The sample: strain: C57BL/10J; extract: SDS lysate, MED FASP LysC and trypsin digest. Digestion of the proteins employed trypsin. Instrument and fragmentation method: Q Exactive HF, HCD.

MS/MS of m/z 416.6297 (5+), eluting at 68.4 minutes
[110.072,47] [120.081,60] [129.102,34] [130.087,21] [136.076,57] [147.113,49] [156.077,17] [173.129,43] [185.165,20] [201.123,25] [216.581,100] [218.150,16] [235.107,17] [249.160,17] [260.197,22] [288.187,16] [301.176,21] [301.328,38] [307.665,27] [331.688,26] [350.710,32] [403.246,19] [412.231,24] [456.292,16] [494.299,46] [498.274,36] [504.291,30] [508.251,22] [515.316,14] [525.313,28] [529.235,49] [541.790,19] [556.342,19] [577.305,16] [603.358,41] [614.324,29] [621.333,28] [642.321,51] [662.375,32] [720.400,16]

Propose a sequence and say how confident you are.
VTVRFPPEASGYLHIGHAK
Confidence: 0.99

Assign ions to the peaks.
120.081 Imm-F | 136.076 Imm-Y | 147.113 y(1) | 110.072 Imm-H | 173.129 a(2) | 603.358 b(5) | 498.274 y(9)++ | 129.102 y(1)-H2O | 662.375 y(6) | 350.710 b(6)++ | 504.291 int. TVRF | 525.313 y(5) | 621.333 b(17)+++ | 331.688 y(6)++ | 201.123 b(2) | 412.231 y(4) | 130.087 y(1)-NH3 | 541.790 y(10)++ | 403.246 int. VRF | 218.150 y(2) | 577.305 y(11)++ | 456.292 b(4)

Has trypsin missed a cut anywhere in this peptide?
1, namely after R4.